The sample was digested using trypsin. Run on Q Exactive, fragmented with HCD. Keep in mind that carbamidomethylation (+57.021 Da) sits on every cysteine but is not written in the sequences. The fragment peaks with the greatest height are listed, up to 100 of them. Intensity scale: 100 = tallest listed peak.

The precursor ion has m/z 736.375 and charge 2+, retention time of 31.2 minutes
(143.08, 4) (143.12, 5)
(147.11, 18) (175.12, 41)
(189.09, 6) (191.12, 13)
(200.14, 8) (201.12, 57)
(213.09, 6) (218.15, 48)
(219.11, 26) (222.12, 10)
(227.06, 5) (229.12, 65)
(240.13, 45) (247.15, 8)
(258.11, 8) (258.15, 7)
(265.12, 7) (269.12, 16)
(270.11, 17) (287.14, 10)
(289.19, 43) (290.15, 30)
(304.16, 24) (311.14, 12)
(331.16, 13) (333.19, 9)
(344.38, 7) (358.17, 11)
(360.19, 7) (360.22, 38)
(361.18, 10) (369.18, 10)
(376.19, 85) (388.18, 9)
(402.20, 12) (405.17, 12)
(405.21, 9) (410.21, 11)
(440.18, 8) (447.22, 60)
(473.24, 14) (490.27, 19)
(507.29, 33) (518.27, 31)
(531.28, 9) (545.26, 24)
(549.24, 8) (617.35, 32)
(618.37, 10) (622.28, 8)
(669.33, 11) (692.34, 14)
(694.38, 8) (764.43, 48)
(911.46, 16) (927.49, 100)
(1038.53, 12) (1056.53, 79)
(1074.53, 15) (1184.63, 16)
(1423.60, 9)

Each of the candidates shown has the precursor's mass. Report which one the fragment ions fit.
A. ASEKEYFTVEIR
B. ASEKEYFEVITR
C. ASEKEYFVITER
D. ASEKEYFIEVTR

Chosen: C (ASEKEYFVITER).

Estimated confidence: confident
Matched peaks: 175.12 y1 | 270.11 b3-H2O | 287.14 y2-NH3 | 304.16 y2 | 388.18 y3-NH3 | 405.21 y3 | 410.21 internal YFV | 440.18 internal EYF | 545.26 b5 | 617.35 y5 | 692.34 y11-NH3++ | 764.43 y6 | 927.49 y7 | 1038.53 y8-H2O | 1056.53 y8 | 1184.63 y9